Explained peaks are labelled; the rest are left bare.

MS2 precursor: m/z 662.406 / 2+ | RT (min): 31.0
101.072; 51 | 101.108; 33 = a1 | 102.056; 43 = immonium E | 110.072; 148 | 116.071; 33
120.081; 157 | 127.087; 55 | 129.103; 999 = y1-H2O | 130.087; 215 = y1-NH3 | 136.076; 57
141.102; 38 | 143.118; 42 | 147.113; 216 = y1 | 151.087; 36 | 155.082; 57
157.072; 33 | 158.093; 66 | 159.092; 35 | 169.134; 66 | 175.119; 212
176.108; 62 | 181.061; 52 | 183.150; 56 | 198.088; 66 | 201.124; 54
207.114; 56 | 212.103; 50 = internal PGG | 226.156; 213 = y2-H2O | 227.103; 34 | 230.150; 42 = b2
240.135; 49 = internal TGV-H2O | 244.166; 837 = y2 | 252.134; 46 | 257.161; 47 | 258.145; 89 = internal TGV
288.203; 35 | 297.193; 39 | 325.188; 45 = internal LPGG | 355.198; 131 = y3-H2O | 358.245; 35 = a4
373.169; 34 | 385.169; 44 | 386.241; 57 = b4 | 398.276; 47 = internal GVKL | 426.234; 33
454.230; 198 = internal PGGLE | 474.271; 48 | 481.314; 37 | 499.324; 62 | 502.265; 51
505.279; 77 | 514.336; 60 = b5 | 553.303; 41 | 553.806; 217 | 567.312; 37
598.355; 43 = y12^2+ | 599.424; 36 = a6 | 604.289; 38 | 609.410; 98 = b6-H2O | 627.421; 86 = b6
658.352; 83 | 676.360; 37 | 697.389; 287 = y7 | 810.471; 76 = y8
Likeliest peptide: KTGVKLPGGLEPK (99%)
Modified residues: none; Elemental formula: C60H106N16O17; Calculated monoisotopic mass: 1322.7922 Da; Protein: Insulin-like growth factor-binding protein 4 (IGFBP4, P22692); Residues whose order the peaks leave open: G3-V4, P7-E11

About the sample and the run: Sample organism: Homo sapiens. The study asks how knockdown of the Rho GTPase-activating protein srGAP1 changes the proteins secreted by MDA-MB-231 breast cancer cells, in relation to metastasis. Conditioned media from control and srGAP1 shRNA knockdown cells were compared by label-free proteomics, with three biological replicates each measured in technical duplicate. Sample details: strain: MDA-MB-231; material: conditioned medium (secretome); health: breast cancer; time: 48 h conditioning. Digestion was done with trypsin. Note that the instrument was Q Exactive HF.